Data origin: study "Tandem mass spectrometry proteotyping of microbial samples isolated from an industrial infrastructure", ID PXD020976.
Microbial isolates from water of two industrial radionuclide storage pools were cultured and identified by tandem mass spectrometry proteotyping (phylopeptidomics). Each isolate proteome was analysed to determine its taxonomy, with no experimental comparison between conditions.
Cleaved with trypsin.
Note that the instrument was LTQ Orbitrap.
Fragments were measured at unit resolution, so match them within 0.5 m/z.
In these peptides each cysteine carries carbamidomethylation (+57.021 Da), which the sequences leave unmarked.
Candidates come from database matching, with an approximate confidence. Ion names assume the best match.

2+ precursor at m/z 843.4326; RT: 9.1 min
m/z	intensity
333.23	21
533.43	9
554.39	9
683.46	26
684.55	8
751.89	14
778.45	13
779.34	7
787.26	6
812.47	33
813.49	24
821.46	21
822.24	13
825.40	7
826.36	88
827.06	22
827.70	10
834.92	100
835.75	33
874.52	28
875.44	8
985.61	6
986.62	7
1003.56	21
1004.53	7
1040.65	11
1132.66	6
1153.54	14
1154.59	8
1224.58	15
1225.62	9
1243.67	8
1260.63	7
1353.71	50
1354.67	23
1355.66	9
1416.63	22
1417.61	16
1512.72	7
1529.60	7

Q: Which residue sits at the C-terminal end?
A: Arginine [R].

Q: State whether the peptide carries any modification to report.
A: No, none.

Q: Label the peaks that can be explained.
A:
  333.23 y3+
  533.43 y5+
  874.52 y8+
  1003.56 y9+
  1132.66 y10+
  1260.63 y11+
  1416.63 y13+
  787.26 y14++
  554.39 b5+
  683.46 b6+
  812.47 b7+
  1040.65 b9+
  1153.54 b10+
  1224.58 b11+
  1353.71 b12+
  985.61 y9-H2O+
  986.62 y9-NH3+
  1243.67 y11-NH3+
  834.92 precursor-H2O++
  684.55 b6+ M+1
  875.44 y8+ M+1
  1004.53 y9+ M+1
  1154.59 b10+ M+1
  1225.62 b11+ M+1
  1354.67 b12+ M+1
  1417.61 y13+ M+1

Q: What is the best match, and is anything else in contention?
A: IRGVQEENNLAETGR
Est. probability: 99%